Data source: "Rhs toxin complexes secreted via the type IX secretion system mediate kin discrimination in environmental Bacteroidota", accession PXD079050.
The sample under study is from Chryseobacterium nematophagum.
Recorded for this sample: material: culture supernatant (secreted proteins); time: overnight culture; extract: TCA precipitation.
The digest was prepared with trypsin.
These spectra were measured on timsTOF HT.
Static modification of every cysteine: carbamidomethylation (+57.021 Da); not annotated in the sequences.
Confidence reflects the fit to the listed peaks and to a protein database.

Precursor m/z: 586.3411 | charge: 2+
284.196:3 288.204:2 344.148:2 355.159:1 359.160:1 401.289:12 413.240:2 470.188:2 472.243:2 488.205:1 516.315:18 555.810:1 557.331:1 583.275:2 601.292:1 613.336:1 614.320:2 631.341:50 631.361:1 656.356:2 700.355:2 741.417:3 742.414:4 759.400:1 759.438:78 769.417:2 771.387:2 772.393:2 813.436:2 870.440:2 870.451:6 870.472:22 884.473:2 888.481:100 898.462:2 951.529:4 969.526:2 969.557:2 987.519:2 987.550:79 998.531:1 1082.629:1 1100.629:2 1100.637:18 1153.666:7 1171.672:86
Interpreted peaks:
- y2, 288.204
- y3, 401.289
- y4, 516.315
- y5, 631.341
- y6, 759.438
- y7, 888.481
- y8, 987.550
- y9, 1100.629
- b3, 284.196
- b4, 413.240
- b6, 656.356
- b7, 771.387
- b8, 884.473
- y5-H2O, 613.336
- y5-NH3, 614.320
- y6-H2O, 741.417
- y6-NH3, 742.414
- y7-H2O, 870.472
- y8-H2O, 969.526
- y9-H2O, 1082.629
- precursor, 1171.672
- int. DDL, 344.148
- int. VEKD, 472.243
Rank 1: ALVEKDDLIR - firm, 99%
Matched intensity: 88%
Order not fixed by the main ion series: I9-R10